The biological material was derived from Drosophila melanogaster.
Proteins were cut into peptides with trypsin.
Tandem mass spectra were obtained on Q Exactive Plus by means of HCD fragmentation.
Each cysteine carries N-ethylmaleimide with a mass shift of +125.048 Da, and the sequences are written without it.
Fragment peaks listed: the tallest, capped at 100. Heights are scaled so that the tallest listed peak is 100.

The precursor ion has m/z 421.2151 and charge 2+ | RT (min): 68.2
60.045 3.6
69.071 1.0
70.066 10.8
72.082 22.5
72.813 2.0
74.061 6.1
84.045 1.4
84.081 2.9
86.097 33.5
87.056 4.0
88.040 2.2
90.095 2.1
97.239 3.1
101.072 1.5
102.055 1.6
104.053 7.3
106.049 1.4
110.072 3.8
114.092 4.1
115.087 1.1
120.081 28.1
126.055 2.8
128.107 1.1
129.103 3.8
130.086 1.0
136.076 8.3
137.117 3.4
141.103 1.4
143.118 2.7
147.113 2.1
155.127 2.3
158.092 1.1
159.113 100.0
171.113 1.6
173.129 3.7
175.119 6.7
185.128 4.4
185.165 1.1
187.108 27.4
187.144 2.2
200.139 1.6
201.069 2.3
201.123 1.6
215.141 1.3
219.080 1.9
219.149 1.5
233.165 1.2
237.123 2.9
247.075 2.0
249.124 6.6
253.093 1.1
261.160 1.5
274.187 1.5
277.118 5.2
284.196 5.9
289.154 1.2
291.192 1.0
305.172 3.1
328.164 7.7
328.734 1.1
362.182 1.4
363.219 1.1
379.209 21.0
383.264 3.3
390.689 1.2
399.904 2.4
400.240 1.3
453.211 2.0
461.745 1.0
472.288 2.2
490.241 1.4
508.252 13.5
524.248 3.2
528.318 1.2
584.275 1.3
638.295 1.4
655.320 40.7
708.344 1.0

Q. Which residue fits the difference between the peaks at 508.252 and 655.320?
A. It works out to 147.068, which fits phenylalanine (F) (residue mass 147.068).

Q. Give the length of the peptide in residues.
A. It has 7 residues.

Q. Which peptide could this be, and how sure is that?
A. SVFEGFR (strong)

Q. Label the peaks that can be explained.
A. a2 (159.11); y5 (655.32); immonium F (120.08); b2 (187.11); immonium V (72.08); y3 (379.21); y4 (508.25); y5(2+) (328.16); y1 (175.12); int FE-28 (249.12); int FE (277.12); a1 (60.05); immonium E (102.06); y4-18 (490.24); y3-17 (362.18); immonium E-18 (84.05); y5-17 (638.30); y1-17 (158.09)

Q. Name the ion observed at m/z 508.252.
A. m/z 508.252 corresponds to y4, i.e. the last 4 residues (EGFR), charge 1+.

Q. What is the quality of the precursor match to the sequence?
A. The theoretical m/z is 421.2138, which gives an error of +3.1 ppm.